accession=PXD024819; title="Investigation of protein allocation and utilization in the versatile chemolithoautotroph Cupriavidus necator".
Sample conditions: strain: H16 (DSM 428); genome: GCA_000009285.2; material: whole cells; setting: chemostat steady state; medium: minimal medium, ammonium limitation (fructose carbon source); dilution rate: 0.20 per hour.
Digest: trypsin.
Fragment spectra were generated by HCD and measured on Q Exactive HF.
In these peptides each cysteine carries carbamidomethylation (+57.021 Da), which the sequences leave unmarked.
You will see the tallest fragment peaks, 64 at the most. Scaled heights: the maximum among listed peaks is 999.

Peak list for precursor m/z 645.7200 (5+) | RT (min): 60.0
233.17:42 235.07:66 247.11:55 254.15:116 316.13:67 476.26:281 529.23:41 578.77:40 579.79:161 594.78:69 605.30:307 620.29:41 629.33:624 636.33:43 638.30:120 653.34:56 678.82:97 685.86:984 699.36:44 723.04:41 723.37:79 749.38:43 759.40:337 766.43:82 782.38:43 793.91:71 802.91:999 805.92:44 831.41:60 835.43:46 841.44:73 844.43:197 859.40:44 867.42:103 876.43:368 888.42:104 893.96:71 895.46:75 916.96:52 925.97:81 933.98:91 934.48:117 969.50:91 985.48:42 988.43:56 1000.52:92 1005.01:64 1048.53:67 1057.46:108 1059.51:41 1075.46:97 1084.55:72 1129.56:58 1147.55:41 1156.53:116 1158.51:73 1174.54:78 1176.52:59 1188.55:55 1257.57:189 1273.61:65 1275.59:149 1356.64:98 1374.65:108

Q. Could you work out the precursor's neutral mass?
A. 3223.564 Da; that is (m/z − 1.00728) times 5.

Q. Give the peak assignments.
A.
* 235.07 = int M(ox)S
* 247.11 = int VM(ox)
* 254.15 = b3-H2O+
* 476.26 = y4+
* 579.79 = y10++
* 594.78 = b11++
* 605.30 = y5+
* 629.33 = y11++
* 638.30 = b12++
* 678.82 = b13-H2O++
* 685.86 = y12++
* 759.40 = y13++
* 793.91 = y14-H2O++
* 802.91 = y14++
* 844.43 = y15-CH4SO++
* 859.40 = b8+
* 867.42 = y15-H2O++
* 876.43 = y15++
* 888.42 = y8+
* 893.96 = y16-CH4SO++
* 916.96 = y16-H2O++
* 925.97 = y16++
* 1059.51 = b10+
* 1188.55 = b11+
* 1257.57 = b12-H2O+
* 1275.59 = b12+
* 1356.64 = b13-H2O+
* 1374.65 = b13+

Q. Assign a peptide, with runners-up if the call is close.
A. VTAFDSTHTVESVVM(ox)SFIVNRPADEPGFR
Confidence in the match: 0.99

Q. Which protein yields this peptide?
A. Ribulose bisphosphate carboxylase small subunit, plasmid (cbbS, Q59102), residues 82 to 110; the same sequence is also encoded elsewhere (other genes: 1).

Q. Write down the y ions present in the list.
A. y4, y5, y8, y10, y11, y12, y13, y14, y15 and y16.

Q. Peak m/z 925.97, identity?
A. Ion: y16++. m/z: 925.97. Corresponds to the last 16 residues (VMSFIVNRPADEPGFR), charge 2+.